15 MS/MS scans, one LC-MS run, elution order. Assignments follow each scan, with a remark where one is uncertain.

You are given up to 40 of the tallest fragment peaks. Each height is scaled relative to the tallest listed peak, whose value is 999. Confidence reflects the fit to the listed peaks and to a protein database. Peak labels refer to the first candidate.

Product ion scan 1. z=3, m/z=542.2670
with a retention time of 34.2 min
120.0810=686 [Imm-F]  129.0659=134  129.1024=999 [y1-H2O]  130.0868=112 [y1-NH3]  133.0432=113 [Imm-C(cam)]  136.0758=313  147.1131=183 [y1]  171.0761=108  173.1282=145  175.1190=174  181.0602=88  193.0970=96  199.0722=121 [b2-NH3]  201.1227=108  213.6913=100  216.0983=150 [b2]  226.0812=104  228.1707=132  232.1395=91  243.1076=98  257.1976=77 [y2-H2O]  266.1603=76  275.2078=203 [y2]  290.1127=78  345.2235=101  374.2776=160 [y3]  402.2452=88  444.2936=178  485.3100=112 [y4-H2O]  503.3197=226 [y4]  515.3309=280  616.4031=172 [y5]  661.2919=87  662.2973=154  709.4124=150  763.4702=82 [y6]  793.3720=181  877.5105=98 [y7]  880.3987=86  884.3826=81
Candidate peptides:
1) TNQNC(cam)ENFLEVKK via the M+1 peak - 90%
2) TNQNC(cam)ENFIEVKK via the M+1 peak - 10%
The sequence fits with Ile and with Leu.
Mods: carbamidomethylation on C5
Bonds covered: 8 of 12
Measured neutral mass: 1623.779 Da (M+1 peak)
Order not shown by the fragments: T1-N2, Q3-E6

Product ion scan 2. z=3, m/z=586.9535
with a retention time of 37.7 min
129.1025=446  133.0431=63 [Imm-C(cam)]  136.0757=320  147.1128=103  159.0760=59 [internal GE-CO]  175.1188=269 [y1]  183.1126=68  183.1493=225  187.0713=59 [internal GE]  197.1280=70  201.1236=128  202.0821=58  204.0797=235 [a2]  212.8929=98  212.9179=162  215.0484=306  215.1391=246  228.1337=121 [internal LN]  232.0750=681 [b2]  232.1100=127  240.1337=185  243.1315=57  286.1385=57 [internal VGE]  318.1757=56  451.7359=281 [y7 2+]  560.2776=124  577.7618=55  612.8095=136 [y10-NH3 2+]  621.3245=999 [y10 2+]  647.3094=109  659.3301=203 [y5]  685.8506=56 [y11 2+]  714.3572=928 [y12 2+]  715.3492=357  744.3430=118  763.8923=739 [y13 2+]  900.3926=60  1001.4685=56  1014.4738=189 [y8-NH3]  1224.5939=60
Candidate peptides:
1) AC(cam)VGEPIESRPC(cam)LNR via the M+1 peak - 99%
Mods: carbamidomethylation on C2 and carbamidomethylation on C12
Bonds covered: 7 of 14
Measured neutral mass: 1757.839 Da (M+1 peak)
Order not shown by the fragments: A1-C2, P6-E8, S9-R10, P11-N14

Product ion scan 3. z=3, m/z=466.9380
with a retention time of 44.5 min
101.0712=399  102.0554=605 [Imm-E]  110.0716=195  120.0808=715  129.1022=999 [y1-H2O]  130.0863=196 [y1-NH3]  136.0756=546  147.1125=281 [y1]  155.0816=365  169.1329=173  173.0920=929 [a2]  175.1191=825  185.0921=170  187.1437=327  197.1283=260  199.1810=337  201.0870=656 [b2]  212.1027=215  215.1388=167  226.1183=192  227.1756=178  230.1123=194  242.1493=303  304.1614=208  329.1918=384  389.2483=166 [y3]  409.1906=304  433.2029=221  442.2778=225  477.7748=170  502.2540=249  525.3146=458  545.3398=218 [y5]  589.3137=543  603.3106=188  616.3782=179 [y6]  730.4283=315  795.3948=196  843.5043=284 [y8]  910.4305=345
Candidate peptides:
1) AELLQ(deam)LNAGVNKK - 75%
2) AELLQLNAGVNKK via the M+1 peak - 15%
The 1 Da shift has two readings: isotope or deamidation.
Measured neutral mass: 1397.792 Da

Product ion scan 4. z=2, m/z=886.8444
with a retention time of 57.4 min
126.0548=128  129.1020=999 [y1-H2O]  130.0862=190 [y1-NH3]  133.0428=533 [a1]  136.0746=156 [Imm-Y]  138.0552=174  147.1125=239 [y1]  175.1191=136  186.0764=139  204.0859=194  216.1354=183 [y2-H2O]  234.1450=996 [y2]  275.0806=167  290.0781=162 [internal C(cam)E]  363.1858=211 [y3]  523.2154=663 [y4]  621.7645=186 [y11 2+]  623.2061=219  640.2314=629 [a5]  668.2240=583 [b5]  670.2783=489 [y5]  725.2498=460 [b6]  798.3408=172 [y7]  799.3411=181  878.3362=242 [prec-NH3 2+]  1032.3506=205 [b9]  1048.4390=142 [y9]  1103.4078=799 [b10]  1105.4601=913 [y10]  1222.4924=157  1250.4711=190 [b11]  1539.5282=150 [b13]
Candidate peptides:
1) C(cam)LC(cam)N(-nh3)HGYSGAFC(cam)ESK - 75%
Measured neutral mass: 1771.674 Da

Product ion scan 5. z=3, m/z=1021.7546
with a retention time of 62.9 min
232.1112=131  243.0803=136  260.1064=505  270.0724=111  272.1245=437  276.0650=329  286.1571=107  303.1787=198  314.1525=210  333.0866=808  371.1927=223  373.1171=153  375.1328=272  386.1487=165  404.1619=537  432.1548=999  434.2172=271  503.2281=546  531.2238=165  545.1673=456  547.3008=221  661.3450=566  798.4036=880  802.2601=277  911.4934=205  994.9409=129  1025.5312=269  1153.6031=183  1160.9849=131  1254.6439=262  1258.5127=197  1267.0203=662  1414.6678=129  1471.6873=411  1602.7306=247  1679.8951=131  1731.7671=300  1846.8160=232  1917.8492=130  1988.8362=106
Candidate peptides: no peptide assigned
Measured neutral mass: 3062.242 Da

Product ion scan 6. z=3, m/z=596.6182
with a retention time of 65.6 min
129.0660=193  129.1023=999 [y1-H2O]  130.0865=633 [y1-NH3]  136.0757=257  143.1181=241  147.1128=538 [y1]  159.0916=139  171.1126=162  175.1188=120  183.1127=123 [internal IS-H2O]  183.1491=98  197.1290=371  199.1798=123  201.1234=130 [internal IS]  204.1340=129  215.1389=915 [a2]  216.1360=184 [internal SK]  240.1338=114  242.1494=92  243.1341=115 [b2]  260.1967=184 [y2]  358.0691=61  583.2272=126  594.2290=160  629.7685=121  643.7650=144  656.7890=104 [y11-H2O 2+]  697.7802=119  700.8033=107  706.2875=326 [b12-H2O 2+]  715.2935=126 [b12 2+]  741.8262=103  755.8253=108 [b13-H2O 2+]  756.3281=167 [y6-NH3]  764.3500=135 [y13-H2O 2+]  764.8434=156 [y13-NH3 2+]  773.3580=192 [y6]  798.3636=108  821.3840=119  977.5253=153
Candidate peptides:
1) EISKEDLEANFDVIK + a calcium ion in place of two protons (+37.947 Da) (site open) - 40%
Measured neutral mass: 1786.833 Da

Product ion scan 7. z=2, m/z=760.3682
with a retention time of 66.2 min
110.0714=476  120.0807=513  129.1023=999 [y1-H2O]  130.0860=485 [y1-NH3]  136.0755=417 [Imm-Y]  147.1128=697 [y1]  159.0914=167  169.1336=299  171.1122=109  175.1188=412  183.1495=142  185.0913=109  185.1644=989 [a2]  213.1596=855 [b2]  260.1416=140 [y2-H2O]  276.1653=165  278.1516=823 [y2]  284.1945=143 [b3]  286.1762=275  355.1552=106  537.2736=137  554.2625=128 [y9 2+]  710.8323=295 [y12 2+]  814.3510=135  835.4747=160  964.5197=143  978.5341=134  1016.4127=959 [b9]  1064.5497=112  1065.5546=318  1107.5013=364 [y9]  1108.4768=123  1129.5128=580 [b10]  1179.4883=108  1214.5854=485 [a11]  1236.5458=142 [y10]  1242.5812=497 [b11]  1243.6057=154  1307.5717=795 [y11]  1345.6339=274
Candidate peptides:
1) VLAETYDSDLIMK + a sodium ion in place of a proton (+21.982 Da) (site open) - 90%
Measured neutral mass: 1518.722 Da

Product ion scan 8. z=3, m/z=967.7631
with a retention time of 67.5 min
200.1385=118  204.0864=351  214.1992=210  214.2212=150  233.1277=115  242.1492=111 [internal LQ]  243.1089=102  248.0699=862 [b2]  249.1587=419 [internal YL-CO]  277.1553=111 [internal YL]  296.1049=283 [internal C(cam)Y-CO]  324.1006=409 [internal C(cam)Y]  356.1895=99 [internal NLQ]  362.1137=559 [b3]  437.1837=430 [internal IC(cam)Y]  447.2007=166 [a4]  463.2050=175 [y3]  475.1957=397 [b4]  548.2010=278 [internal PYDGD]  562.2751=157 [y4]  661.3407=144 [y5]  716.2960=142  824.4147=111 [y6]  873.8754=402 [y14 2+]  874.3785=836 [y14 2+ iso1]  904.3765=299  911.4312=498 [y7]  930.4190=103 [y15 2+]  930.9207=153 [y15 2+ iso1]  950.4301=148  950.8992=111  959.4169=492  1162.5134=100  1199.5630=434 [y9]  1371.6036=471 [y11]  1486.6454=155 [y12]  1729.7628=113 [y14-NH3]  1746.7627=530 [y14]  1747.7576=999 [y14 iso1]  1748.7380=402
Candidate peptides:
1) SC(cam)NLQIC(cam)YLPYDGDC(cam)KSYVVC(cam)QR via the M+3 peak - 98%
Mods: carbamidomethylation on C2, carbamidomethylation on C7, carbamidomethylation on C15 and carbamidomethylation on C21
Bonds covered: 13 of 22
Measured neutral mass: 2900.267 Da (M+3 peak)
Order not shown by the fragments: S1-C2, Q5-Y8, P10-Y11, G13-D14, C15-K16, C21-R23

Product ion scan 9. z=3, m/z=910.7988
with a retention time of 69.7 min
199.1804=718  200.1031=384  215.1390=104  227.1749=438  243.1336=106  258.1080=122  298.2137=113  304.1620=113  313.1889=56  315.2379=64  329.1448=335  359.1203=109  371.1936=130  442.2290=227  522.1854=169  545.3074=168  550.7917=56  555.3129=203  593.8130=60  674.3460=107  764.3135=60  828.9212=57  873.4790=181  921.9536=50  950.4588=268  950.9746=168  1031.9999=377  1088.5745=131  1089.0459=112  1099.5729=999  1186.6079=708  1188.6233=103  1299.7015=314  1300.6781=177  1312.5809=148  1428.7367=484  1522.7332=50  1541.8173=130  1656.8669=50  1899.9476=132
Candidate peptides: unidentified
Measured neutral mass: 2729.375 Da

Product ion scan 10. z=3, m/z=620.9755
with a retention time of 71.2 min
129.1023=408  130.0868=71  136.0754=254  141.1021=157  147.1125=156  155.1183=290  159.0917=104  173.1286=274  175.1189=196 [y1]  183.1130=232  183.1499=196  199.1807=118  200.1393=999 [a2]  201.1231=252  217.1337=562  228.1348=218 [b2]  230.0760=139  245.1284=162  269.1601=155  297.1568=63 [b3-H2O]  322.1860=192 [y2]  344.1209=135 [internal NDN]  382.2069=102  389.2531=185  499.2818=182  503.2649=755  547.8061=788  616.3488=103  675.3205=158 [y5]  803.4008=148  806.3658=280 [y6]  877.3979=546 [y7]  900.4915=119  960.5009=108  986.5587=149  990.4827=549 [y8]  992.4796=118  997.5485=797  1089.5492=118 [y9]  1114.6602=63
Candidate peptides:
1) NISINDNVLAMSHEFR via the M+1 peak - 98%
Mods: none
Bonds covered: 8 of 15
Measured neutral mass: 1859.905 Da (M+1 peak)
Order not shown by the fragments: N1-I2, S3-N7, S12-E14

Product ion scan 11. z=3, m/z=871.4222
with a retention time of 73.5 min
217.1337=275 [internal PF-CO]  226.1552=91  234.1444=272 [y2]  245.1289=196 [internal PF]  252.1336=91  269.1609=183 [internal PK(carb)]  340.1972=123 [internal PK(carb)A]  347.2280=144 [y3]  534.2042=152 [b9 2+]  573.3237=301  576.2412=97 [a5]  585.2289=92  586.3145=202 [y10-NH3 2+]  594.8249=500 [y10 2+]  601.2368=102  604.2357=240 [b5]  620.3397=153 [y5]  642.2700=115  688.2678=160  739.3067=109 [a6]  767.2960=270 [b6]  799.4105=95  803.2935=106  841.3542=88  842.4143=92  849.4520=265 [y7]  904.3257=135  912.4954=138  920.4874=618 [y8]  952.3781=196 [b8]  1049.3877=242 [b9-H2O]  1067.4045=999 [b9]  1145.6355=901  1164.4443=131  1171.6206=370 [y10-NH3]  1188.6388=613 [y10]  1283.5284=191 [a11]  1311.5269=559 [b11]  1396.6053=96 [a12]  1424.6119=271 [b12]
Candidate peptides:
1) YTDSHYGQDPFIPK(carb)ATQC(cam)LLSK - 90%
Mods: carbamylation on K14 and carbamidomethylation on C18
Precursor mass error: +2.7 ppm
Bonds covered: 11 of 21
Measured neutral mass: 2611.245 Da
Order not shown by the fragments: Y1-H5, G7-Q8, P10-F11, P13-K14, T16-Q17, C18-L19, S21-K22

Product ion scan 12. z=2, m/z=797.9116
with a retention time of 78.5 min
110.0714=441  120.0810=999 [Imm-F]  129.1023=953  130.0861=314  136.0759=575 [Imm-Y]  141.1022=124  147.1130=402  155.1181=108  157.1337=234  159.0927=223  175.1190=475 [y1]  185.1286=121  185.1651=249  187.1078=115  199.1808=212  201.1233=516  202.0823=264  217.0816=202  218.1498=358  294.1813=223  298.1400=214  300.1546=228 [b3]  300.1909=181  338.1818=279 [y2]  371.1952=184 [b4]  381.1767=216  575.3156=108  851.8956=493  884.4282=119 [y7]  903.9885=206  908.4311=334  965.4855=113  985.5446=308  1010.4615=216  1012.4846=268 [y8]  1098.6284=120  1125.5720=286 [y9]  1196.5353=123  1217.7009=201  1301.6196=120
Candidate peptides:
1) GELAVIQAN(deam)VFNYR - 50%
2) GELAVIQANVFN(deam)YR - 40%
These differ only in where the modification sits.
Measured neutral mass: 1593.809 Da

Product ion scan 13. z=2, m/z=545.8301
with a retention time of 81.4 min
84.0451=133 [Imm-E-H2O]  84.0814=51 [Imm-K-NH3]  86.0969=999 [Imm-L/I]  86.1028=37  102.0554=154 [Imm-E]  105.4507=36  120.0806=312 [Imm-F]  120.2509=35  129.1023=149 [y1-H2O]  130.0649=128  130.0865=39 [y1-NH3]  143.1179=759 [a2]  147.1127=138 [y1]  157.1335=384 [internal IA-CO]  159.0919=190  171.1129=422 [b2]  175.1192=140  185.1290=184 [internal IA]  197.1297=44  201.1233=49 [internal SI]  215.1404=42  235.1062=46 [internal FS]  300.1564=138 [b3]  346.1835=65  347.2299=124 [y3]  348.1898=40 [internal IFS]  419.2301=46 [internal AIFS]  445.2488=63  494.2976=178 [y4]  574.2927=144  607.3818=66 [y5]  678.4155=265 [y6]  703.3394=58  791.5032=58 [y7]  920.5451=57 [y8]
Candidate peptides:
1) GLEIAIFSIK - 99%
Mods: none
Precursor mass error: +2.1 ppm
Bonds covered: 7 of 9
Measured neutral mass: 1089.646 Da
Order not shown by the fragments: G1-L2, S8-I9

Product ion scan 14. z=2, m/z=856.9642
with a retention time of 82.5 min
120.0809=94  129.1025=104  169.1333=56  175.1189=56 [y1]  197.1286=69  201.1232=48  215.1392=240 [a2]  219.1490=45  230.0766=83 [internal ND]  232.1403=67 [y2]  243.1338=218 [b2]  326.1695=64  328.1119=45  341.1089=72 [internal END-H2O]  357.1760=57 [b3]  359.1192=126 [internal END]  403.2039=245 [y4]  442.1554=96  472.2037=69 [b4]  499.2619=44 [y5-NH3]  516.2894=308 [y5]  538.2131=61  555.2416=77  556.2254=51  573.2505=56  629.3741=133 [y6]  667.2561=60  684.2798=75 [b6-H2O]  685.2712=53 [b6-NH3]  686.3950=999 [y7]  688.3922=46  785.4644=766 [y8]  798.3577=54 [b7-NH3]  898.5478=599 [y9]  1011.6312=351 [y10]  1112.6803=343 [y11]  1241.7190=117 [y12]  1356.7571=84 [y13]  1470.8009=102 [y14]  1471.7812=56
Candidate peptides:
1) LENDETLLVGILGNGR - 75%
Measured neutral mass: 1711.914 Da

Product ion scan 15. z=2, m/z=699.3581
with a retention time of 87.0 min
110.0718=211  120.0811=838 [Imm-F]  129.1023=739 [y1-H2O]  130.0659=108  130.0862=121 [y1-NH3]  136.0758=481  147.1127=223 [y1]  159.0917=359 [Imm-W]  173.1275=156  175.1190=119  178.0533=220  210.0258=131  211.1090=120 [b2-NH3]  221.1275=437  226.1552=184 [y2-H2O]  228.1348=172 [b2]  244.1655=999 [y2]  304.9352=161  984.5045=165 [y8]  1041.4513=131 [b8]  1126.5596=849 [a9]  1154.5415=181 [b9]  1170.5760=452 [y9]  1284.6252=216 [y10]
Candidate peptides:
1) INWEELFSLPK + a sodium ion in place of a proton (+21.982 Da) (site open) - 90%
Measured neutral mass: 1396.702 Da

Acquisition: organism=Dreissena polymorpha. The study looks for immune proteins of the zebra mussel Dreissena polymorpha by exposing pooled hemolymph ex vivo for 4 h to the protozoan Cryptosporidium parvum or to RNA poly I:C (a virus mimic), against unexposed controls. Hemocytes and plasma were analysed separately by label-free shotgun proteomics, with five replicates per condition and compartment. The peptides come from proteins digested with trypsin. Instrument used: Q Exactive HF.